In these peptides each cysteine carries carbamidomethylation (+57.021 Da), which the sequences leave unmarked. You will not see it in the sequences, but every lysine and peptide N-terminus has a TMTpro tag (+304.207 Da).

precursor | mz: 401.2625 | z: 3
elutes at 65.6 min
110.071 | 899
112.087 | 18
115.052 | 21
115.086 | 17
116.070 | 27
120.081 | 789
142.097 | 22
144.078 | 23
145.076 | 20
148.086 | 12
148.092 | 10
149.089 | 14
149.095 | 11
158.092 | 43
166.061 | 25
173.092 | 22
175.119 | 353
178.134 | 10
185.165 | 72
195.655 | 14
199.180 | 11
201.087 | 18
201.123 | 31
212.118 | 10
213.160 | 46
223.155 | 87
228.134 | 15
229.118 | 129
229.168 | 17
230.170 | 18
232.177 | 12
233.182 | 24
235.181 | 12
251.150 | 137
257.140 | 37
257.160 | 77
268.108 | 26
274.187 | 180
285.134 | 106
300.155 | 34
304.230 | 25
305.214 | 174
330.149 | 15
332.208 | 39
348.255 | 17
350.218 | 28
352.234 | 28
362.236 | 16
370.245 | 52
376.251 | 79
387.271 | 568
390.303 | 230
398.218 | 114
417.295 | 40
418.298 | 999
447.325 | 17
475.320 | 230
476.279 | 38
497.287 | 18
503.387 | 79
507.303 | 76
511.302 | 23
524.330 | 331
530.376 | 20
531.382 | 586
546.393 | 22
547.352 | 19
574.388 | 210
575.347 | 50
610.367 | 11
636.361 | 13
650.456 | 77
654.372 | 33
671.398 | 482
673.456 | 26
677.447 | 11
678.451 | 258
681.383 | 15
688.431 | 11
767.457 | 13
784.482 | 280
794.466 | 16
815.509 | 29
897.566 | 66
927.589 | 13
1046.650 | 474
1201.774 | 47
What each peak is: H immonium (110.071); R-NH3 immonium (112.087); F immonium (120.081); y1-NH3 (158.092); y1 (175.119); int LV-CO (185.165); int LV (213.160); int HL-CO (223.155); int HL (251.150); int FH-CO (257.140); y2-NH3 (257.160); y2 (274.187); int FH (285.134); intact tag (305.214); int HLV (350.218); y3-NH3 (370.245); y3 (387.271); a1 (390.303); int IFH (398.218); b1 (418.298); int FHLV (497.287); a2 (503.387); y4-NH3 (507.303); int IFHL (511.302); y4 (524.330); b2 (531.382); a3 (650.456); y5-NH3 (654.372); y5 (671.398); b3 (678.451); y6-NH3 (767.457); y6 (784.482); b4 (815.509); precursor (1201.774)
Candidate: LIFHLVR
Confidence in the match: 99%
Modified residues: only the fixed ones | Theoretical neutral mass: 1200.7668 Da | Bonds covered: 6 of 6 | Protein: Unconventional myosin-IXa (Myo9a, Q9Z1N3) | Position in protein: 2256-2262 | Order not shown by the fragments: none

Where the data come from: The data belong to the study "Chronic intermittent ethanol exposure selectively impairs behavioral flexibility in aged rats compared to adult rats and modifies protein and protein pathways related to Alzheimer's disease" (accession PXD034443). Sample from Rattus norvegicus. Experimental condition: material: hippocampus; time: aged (70 weeks old at start); tmt mix: ethanol gavage and water gavage rats; fraction: 17. Proteolysis: trypsin. The instrument in this experiment was Q Exactive HF.